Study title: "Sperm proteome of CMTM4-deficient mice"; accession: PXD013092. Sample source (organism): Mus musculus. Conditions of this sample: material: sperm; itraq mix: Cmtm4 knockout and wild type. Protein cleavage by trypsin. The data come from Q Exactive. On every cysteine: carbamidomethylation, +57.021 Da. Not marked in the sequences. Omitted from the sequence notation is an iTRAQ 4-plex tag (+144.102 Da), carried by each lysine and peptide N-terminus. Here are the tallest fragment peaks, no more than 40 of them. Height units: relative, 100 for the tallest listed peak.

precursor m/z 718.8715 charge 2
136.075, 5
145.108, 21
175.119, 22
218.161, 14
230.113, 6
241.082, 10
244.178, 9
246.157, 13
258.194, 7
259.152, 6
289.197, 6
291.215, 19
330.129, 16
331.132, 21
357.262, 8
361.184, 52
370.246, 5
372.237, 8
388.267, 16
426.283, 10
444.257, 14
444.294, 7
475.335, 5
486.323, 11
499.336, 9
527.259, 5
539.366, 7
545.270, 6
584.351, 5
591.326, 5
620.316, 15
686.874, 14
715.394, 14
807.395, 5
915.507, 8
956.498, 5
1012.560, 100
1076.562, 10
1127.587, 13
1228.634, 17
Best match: TDPSIMGGM(+15.99)IVR
Certainty: likely
Not ruled out: TDPSIM(+15.99)GGMIVR - long shot
Too few site-determining ions to place the modification firmly.
Taxon: Mus musculus; Neutral mass: 1435.728 Da
Labelled peaks, assuming the first: tag ion = 145.108, y1+ = 175.119, a1+ = 218.161, b1+ = 246.157, b2+ = 361.184, y3-NH3+ = 370.246, b4-H2O+ = 527.259, b4+ = 545.270, y6-CH4SO+ = 584.351, y5+ = 591.326, precursor-CH4SO++ = 686.874, y7-CH4SO+ = 715.394, y9-CH4SO+ = 915.507, y10-CH4SO+ = 1012.560, y10+ = 1076.562, y11-CH4SO+ = 1127.587